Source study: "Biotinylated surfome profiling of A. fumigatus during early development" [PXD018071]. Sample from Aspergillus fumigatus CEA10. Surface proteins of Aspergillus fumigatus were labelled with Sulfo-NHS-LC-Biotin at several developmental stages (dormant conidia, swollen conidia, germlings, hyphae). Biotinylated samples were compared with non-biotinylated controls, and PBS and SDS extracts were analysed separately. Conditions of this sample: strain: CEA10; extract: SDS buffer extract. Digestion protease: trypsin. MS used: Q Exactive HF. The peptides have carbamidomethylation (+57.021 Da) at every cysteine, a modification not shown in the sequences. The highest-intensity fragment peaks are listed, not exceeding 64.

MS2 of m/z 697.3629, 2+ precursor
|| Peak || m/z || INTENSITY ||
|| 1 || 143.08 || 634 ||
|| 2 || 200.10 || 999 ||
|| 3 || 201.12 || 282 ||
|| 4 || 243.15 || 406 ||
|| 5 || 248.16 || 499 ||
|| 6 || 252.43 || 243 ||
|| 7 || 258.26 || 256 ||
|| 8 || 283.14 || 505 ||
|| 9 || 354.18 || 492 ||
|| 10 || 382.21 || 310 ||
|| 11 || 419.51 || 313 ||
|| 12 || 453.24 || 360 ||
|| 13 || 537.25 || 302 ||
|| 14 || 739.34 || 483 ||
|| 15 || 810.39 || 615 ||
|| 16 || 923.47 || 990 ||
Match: AAGATVIATTSSDTK
Probability: 0.99
Not ruled out: -
PTMs: none
Calculated mass: 1392.7096 Da
Error: +1.2 ppm
Intensity explained: 74%
Taxon: Aspergillus fumigatus
Annotated peaks:
143.08  b(2)
200.10  b(3)
201.12  int(TV)
248.16  y(2)
354.18  b(5)-H2O
453.24  b(6)-H2O
537.25  y(5)
739.34  y(7)
810.39  y(8)
923.47  y(9)